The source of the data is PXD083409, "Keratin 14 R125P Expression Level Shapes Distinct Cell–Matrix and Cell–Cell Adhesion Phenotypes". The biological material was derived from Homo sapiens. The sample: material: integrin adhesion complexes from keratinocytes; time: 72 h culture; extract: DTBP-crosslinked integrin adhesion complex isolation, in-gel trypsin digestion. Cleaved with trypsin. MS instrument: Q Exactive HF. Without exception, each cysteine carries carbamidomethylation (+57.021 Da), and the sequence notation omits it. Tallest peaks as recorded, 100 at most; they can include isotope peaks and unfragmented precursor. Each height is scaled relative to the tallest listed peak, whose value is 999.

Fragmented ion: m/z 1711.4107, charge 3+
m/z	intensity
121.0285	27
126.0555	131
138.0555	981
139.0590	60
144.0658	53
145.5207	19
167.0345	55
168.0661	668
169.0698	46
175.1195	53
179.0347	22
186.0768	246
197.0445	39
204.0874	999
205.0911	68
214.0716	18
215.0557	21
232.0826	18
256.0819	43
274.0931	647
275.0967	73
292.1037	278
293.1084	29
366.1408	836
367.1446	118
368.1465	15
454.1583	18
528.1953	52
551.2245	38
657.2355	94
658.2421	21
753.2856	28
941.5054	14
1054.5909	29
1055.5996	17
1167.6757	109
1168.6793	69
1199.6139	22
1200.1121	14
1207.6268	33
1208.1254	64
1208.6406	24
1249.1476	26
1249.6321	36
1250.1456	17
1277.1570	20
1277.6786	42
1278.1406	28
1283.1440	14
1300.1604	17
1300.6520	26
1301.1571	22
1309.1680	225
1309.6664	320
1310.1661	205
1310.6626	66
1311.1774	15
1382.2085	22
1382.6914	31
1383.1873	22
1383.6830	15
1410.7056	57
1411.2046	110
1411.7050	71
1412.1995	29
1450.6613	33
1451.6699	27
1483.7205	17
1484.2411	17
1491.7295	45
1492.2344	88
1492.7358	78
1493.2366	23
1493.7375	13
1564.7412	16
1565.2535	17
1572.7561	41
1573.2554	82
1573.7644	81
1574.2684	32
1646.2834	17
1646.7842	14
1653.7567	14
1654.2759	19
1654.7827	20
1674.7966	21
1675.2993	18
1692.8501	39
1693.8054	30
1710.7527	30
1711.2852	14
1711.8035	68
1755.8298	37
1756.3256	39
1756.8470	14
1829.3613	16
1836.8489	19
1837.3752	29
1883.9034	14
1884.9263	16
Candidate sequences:
1) KIESINQQLLPLGN[+2715.9626]ISDNM[+15.9949]DR via the M+2 peak	high, 90%
Elemental formula: C205H341N37O111S
Share of listed intensity explained: 84%
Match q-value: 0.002
From protein: Laminin subunit alpha-3 (LAMA3, Q16787)
Residues: 2352-2372
Protein's organism: Homo sapiens
Observed mass: 5131.210 Da (M+2 peak)
Order not shown by the fragments: K1-Q8, P11-I15, S16-D17, N18-D20
Labelled peaks: {"138.0555": "oxonium HexNAc fragment", "139.0590": "oxonium HexNAc fragment isotope", "144.0658": "oxonium HexNAc fragment", "168.0661": "oxonium HexNAc-2H2O", "169.0698": "oxonium HexNAc-2H2O isotope", "175.1195": "y1+", "186.0768": "oxonium HexNAc-H2O", "204.0874": "oxonium HexNAc", "205.0911": "oxonium HexNAc isotope", "274.0931": "oxonium NeuAc-H2O", "275.0967": "oxonium NeuAc-H2O isotope", "292.1037": "oxonium NeuAc", "293.1084": "oxonium NeuAc isotope", "366.1408": "oxonium HexHexNAc", "367.1446": "oxonium HexHexNAc isotope", "368.1465": "oxonium HexHexNAc 2nd isotope", "528.1953": "oxonium Hex2HexNAc", "551.2245": "y4+", "657.2355": "oxonium HexHexNAcNeuAc", "658.2421": "oxonium HexHexNAcNeuAc isotope", "753.2856": "y6+", "941.5054": "b8+", "1054.5909": "b9+", "1055.5996": "b9+ isotope", "1167.6757": "b10+", "1168.6793": "b10+ isotope", "1207.6268": "Y0++", "1208.1254": "Y0++ isotope", "1309.1680": "Y1++", "1309.6664": "Y1++ isotope", "1310.1661": "Y1++ 2nd isotope", "1310.6626": "Y1++ 3rd isotope", "1410.7056": "Y2++", "1411.2046": "Y2++ isotope", "1411.7050": "Y2++ 2nd isotope", "1412.1995": "Y2++ 3rd isotope", "1483.7205": "Y2+Fuc++", "1491.7295": "Y3++", "1492.2344": "Y3++ isotope", "1492.7358": "Y3++ 2nd isotope", "1493.2366": "Y3++ 3rd isotope", "1572.7561": "Y4++", "1573.2554": "Y4++ isotope", "1573.7644": "Y4++ 2nd isotope", "1574.2684": "Y4++ 3rd isotope"}